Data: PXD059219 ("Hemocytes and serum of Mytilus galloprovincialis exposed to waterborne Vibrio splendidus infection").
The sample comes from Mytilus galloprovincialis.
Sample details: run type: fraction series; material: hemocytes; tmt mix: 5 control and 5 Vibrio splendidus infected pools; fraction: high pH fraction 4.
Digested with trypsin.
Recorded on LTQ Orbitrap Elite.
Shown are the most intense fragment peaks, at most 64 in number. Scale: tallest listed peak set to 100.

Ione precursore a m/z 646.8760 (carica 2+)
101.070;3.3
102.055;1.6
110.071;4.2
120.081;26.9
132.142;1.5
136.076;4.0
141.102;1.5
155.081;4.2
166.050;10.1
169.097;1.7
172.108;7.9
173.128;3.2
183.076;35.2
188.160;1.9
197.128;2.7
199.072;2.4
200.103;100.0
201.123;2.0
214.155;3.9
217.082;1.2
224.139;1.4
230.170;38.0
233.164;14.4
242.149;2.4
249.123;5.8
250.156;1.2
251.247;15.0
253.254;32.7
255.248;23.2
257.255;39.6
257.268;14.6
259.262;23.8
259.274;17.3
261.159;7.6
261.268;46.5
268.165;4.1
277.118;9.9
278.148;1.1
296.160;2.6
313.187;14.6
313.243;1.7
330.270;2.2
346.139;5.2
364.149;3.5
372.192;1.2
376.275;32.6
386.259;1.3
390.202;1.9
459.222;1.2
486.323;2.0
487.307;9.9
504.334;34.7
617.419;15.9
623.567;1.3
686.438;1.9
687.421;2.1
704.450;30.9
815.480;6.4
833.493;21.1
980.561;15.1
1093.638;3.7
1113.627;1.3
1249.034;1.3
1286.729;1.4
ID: AQLFESLQK[+229.1629] [99%]
Modifications: a TMT 6/10/11-plex tag on K9
Calculated monoisotopic mass: 1291.7339 Da
Explained intensity: 64%
Backbone bonds with an ion: 7 of 8
Protein's organism: Mytilus galloprovincialis
Neutral mass: 1291.737 Da
Stretches of unproven order: A1-Q2
Identified fragments: 200.103 = b2, 230.170 = intact tag, 183.076 = b2-NH3, 504.334 = y2, 376.275 = y1, 704.450 = y4, 120.081 = F immonium, 833.493 = y5, 617.419 = y3, 980.561 = y6, 313.187 = b3, 233.164 = int(LF-CO), 487.307 = y2-NH3, 277.118 = int(FE), 172.108 = a2, 261.159 = int(LF), 815.480 = y5-H2O, 249.123 = int(FE-CO), 346.139 = int(FES-H2O), 214.155 = int(QL-CO), 1093.638 = y7, 364.149 = int(FES), 101.070 = Q immonium, 173.128 = int(SL-CO), 296.160 = b3-NH3, 199.072 = int(ES-H2O), 242.149 = int(QL), 687.421 = y4-NH3, 201.123 = int(SL), 486.323 = y2-H2O, 390.202 = int(LFE), 686.438 = y4-H2O, 102.055 = E immonium, 372.192 = int(LFE-H2O), 217.082 = int(ES)